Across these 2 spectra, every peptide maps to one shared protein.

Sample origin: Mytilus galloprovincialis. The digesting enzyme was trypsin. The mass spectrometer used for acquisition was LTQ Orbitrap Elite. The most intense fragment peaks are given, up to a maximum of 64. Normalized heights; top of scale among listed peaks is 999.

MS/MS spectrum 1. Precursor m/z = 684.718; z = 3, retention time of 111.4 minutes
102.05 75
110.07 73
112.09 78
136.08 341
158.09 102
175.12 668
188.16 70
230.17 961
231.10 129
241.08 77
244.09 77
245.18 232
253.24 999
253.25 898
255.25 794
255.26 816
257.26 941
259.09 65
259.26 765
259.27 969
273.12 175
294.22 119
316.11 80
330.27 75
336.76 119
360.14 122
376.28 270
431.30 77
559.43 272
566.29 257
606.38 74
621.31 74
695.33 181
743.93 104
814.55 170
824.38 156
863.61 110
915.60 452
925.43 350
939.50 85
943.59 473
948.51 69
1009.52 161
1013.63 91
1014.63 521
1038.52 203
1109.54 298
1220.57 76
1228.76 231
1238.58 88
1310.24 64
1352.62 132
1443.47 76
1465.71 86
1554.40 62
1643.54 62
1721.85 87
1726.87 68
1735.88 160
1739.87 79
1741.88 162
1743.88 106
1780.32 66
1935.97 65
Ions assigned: whole tag (230.17), y1+ (175.12), b5+ (1014.63), b4+ (943.59), a4+ (915.60), y7+ (925.43), Imm-Y (136.08), y9+ (1109.54), a1+ (559.43), y4+ (566.29), b7+ (1228.76), y8+ (1038.52), y5+ (695.33), y2-NH3+ (273.12), b3+ (814.55), y6+ (824.38), y11+ (1352.62), int. TEE (360.14), b1++ (294.22), b9++ (743.93), y1-NH3+ (158.09), y10+ (1238.58), y12+ (1465.71), Imm-R-NH3 (112.09), y10-H2O+ (1220.57), Imm-E (102.05)
Proposed peptide: (+229.16)-K(+229.16)INEAITEEYLDR (confidence 0.99)

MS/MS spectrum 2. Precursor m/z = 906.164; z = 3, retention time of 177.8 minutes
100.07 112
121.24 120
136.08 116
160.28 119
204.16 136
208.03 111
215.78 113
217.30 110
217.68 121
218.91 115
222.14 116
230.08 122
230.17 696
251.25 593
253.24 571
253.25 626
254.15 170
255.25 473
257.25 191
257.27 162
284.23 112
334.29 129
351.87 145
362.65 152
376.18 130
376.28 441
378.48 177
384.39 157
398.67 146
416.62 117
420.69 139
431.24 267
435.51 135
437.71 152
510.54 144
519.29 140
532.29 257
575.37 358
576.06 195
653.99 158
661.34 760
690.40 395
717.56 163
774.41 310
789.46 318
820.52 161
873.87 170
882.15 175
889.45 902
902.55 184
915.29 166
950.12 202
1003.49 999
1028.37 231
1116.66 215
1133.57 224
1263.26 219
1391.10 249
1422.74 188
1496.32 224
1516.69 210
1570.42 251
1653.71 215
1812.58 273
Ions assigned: b7+ (1003.49), b6+ (889.45), b4+ (661.34), whole tag (230.17), y1+ (376.28), y4+ (690.40), y3+ (575.37), y5+ (789.46), b5+ (774.41), b2+ (431.24), b3+ (532.29), y6+ (902.55)
Proposed peptide: (+229.16)-SNTELDNLQEGIGTLLVDQAK(+229.16) (confidence 0.99)

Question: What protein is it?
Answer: Histone deacetylase 6 (MGAL_10B077055, A0A8B6HMY5).

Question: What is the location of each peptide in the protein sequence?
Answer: KINEAITEEYLDR (98-110), SNTELDNLQEGIGTLLVDQAK (117-137).

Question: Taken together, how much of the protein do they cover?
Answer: The protein has 638 residues and they cover 34 of them (5%).